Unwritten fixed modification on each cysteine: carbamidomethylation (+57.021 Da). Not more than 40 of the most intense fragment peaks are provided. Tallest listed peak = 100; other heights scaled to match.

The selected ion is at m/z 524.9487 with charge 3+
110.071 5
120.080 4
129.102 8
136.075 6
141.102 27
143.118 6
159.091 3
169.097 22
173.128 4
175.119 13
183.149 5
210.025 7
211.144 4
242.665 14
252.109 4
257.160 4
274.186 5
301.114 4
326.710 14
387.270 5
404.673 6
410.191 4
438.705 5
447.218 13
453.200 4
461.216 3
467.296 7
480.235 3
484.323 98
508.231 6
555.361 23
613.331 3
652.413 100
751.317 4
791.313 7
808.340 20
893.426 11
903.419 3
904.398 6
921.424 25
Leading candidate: KNKLASGEELGDGVR, probability 0.90
PTMs: none
Molecular formula: C65H113N21O24
Precursor error: -1.6 ppm
Intensity explained: 32%
Bonds covered: 4 of 14
Observed mass: 1571.824 Da
Annotated peaks:
  175.119 y1
  242.665 b4 2+
  257.160 y2-NH3
  274.186 y2
  467.296 b4-NH3
  484.323 b4
  555.361 b5

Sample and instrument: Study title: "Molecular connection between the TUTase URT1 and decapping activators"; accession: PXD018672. Organism: Arabidopsis thaliana. The digestion used trypsin.